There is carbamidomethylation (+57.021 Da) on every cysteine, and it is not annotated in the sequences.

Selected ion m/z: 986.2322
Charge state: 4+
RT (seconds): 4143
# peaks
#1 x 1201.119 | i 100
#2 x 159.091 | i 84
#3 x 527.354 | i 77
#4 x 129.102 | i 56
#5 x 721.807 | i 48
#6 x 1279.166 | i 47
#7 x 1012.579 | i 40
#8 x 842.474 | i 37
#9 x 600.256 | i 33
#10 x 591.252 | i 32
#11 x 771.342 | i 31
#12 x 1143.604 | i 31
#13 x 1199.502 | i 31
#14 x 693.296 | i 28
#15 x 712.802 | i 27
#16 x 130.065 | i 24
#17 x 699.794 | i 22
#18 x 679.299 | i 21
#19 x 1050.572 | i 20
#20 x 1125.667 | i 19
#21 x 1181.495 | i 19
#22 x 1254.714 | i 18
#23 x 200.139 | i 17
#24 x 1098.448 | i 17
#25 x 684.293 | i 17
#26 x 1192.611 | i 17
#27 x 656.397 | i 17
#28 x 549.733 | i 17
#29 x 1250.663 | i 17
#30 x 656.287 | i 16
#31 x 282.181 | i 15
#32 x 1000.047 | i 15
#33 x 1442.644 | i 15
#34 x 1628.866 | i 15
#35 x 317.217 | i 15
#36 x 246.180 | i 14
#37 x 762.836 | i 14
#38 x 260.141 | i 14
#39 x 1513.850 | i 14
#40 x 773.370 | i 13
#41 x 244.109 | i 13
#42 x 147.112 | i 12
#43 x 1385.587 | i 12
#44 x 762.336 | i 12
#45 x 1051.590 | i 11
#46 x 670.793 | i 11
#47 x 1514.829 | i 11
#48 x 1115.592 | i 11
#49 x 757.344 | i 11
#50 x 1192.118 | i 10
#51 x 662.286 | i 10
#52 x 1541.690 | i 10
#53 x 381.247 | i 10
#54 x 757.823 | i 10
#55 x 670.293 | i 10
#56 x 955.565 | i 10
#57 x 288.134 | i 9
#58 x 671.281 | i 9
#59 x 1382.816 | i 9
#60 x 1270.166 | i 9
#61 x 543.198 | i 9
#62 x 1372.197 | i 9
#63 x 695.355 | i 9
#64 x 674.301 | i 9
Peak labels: 147.11 is y1 +K | 246.18 is y2 +V | 317.22 is y3 +A | 527.35 is y5 +PL | 656.40 is y6 +E | 842.47 is y7 +W | 955.57 is y8 +I | 1012.58 is y9 +G | 1125.67 is y10 +L | 1254.71 is y11 +E | 1513.85 is y13 +MK | 1628.87 is y14 +D | 1000.05 is y18++ | 1050.57 is y19++ +T | 1143.60 is y21++ +GE | 1201.12 is y22++ +N(deam) | 1250.66 is y23++ +V | 1279.17 is y24++ +G | 1372.20 is y25++ +W | 200.14 is b2 +AK | 1098.45 is b9 | 549.73 is b9++ | 1199.50 is b10 +T | 600.26 is b10++ | 1385.59 is b11 +W | 693.30 is b11++ | 721.81 is b12++ +G | 1541.69 is b13 +V | 771.34 is b13++ | 129.10 is y1-H2O | 1192.12 is y22-H2O++ | 1192.61 is y22-NH3++ | 1270.17 is y24-H2O++ | 1181.50 is b10-H2O | 591.25 is b10-H2O++ | 684.29 is b11-H2O++ | 712.80 is b12-H2O++ | 762.34 is b13-H2O++ | 762.84 is b13-NH3++ | 244.11 is internal-WG | 260.14 is internal-MK | 282.18 is internal-PLA | 288.13 is internal-TW | 381.25 is internal-PLAV | 159.09 is immonium W
Matches:
#1 AKHTQENCETWGVN(deam)GETGTLVDMKELGIWEPLAVK	secure
Mods: deamidation on N14; Molecular formula: C172H269N45O57S2; Intensity explained: 83%; Bond coverage: 21 of 34

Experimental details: Material from Homo sapiens was analysed. Recorded for this sample: material: ejaculated spermatozoa. Protease: trypsin. Precursors were fragmented using HCD.